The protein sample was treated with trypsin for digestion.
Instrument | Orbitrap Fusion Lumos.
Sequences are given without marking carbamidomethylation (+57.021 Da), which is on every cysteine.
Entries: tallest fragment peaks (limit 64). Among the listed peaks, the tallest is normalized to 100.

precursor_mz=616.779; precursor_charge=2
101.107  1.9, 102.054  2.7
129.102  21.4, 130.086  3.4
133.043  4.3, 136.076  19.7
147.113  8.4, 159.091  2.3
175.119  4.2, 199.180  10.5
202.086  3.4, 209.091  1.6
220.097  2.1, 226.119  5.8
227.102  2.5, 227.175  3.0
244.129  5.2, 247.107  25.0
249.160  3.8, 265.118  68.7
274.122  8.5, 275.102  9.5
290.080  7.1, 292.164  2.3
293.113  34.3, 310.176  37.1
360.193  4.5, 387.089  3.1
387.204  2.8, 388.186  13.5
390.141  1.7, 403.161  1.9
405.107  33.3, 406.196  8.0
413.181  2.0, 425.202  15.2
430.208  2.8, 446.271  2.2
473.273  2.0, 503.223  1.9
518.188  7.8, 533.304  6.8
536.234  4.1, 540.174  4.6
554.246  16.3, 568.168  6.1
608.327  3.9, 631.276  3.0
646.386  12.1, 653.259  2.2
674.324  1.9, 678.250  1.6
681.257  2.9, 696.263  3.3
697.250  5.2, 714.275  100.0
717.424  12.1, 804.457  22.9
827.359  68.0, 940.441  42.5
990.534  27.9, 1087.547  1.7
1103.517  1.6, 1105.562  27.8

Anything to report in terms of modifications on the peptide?
No, none.

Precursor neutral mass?
It comes to 1231.543 Da, via (m/z − 1.00728) × 2.

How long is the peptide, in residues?
The peptide is 9 residues long.

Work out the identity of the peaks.
147.113	y1
310.176	y2
425.202	y3
554.246	y4
714.275	y5
827.359	y6
940.441	y7
1103.517	y8
293.113	b2
406.196	b3
129.102	y1-H2O
130.086	y1-NH3
292.164	y2-H2O
536.234	y4-H2O
696.263	y5-H2O
697.250	y5-NH3
275.102	b2-H2O
388.186	b3-H2O
102.054	a1
265.118	a2
199.180	int(LI-CO)
227.175	int(LI)
274.122	int(IC)
290.080	int(CE)
387.204	int(LIC)
403.161	int(ICE)
405.107	int(CED)
518.188	int(ICED)
568.168	int(CEDY)
101.107	immonium K
133.043	immonium C(cam)
136.076	immonium Y

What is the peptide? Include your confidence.
1) EYLICEDYK 99%